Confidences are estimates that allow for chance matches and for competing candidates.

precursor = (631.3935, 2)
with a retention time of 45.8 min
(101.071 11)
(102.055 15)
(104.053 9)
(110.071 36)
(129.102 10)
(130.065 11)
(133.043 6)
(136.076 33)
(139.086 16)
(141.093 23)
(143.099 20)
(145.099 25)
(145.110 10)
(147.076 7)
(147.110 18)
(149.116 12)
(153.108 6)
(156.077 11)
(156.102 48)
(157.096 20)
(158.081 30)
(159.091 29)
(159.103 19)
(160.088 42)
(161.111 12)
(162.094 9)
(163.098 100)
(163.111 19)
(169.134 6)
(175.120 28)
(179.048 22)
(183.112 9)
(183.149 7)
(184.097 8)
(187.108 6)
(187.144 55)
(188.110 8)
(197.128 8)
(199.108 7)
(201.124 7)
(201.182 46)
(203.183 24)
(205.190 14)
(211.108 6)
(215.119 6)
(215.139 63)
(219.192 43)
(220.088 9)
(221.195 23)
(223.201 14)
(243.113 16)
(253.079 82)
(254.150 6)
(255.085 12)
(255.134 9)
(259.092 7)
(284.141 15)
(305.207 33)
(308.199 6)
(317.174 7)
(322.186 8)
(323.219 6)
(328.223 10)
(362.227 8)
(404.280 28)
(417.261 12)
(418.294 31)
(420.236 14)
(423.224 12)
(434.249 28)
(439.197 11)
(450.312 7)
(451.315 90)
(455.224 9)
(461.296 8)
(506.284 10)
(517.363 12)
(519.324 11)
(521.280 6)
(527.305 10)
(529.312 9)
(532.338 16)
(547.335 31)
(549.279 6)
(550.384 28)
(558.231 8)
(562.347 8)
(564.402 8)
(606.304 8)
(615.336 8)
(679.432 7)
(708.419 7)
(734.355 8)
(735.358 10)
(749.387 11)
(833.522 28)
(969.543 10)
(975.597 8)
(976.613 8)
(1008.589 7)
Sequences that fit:
1. TILTPWVK(itraq8) (95%)
Monoisotopic mass: 1260.7749 Da
Precursor mass error: -1.9 ppm
Cleavages seen: 5 of 7
Species: Penaeus vannamei
Precursor neutral mass: 1260.772 Da
Peaks accounted for:
ion	m/z
immonium W	159.091
a2+	187.144
b2-H2O+	197.128
b2+	215.139
b3+	328.223
y4++	417.261
y1+	451.315
y2+	550.384
y4+	833.522

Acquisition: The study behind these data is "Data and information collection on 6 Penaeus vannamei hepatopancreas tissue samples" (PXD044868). Sample source (organism): Penaeus vannamei. Conditions of this sample: material: hepatopancreas; treatment: white spot syndrome virus infection; time: 12 h post infection. The protease used was trypsin. Instrument of acquisition: Q Exactive HF.